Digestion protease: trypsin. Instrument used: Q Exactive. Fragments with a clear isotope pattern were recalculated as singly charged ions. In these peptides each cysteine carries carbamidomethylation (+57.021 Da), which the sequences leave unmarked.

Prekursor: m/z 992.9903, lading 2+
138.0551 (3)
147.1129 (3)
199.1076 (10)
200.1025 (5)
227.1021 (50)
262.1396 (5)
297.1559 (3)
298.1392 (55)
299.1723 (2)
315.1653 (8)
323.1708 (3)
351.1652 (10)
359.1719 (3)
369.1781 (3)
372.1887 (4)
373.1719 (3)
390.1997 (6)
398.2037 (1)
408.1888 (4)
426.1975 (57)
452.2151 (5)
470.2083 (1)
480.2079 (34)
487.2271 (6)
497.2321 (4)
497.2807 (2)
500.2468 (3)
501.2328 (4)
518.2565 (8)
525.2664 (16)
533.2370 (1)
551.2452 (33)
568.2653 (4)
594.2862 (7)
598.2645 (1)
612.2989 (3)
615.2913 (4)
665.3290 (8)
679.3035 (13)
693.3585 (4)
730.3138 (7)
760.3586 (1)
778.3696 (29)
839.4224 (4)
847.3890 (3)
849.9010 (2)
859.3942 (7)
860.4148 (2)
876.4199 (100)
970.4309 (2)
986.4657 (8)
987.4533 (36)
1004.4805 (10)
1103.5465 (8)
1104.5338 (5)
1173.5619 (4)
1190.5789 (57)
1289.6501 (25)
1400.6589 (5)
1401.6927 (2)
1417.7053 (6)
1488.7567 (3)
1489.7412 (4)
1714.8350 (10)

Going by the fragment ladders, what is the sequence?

The precursor's neutral mass is 1983.966 Da, given m/z 992.9903 and charge 2+.

For the y series, read from the C-terminus and start from water plus a proton (19.018):
y1 147.1129: +128.0951 = K
y2 262.1396: +115.0267 = D
y3 390.1997: +128.0601 = Q
y4 518.2565: +128.0568 = Q
y5 665.3290: +147.0725 = F
y7 876.4199: +211.0909 = a gap that could be N + P
y8 1004.4805: +128.0606 = Q
y9 1103.5465: +99.0660 = V
y10 1190.5789: +87.0324 = S
y11 1289.6501: +99.0712 = V
y12 1417.7053: +128.0552 = Q
y13 1488.7567: +71.0514 = A
y15 1714.8350: +226.0783 = a gap that could be E + P
Subtract the last y ion from the whole peptide (MH+): 270.14 = a gap that could be N + R

Beginning at a proton (1.007), read the b ions from the N-terminus:
b2 200.1025: +199.0952 = a gap that could be A + Q
b? 497.2321: +297.1296 = an unread stretch
b? 568.2653: +71.0332 = A

From b 200.1025, y 1714.8350 and the neutral mass: 71.04 = A

These steps get as far as [199.0952 Da]A[226.0783 Da]AQVSVQ[211.0909 Da]FQQDK, leaving the gaps open.

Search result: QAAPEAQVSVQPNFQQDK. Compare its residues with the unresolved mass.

- QA: calculated 199.096, observed 199.0952
- PE: calculated 226.095, observed 226.0783
- PN: calculated 211.096, observed 211.0909
The whole peptide comes to 1983.965 Da, against 1983.966 measured.

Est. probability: 99%
Peak labels: 876.4199 -> y7; 1190.5789 -> y10; 426.1975 -> internal-PEAQ; 298.1392 -> internal-APE; 227.1021 -> internal-PE; 987.4533 -> y8-NH3; 480.2079 -> b5-NH3; 551.2452 -> b6-NH3; 778.3696 -> b8-NH3; 1289.6501 -> y11; 525.2664 -> internal-PEAQV; 679.3035 -> b7-NH3; 1714.8350 -> y15; 1004.4805 -> y8; 199.1076 -> internal-PE-CO; 351.1652 -> b4-NH3; 518.2565 -> y4; 986.4657 -> y8-H2O; 665.3290 -> y5; 1103.5465 -> y9; 315.1653 -> internal-QVS; 730.3138 -> internal-PNFQQD; 859.3942 -> y7-NH3; 1417.7053 -> y12; 487.2271 -> internal-QPNF; 390.1997 -> y3; 200.1025 -> b2; 262.1396 -> y2; 568.2653 -> b6; 615.2913 -> internal-PNFQQ; 501.2328 -> y4-NH3; 497.2321 -> b5; 372.1887 -> y3-H2O; 1173.5619 -> y10-NH3; 1488.7567 -> y13; 500.2468 -> y4-H2O; 612.2989 -> internal-PEAQVS; 373.1719 -> y3-NH3; 369.1781 -> internal-AAPE; 297.1559 -> internal-QVS-H2O; 147.1129 -> y1; 359.1719 -> internal-PNF; 299.1723 -> internal-AQV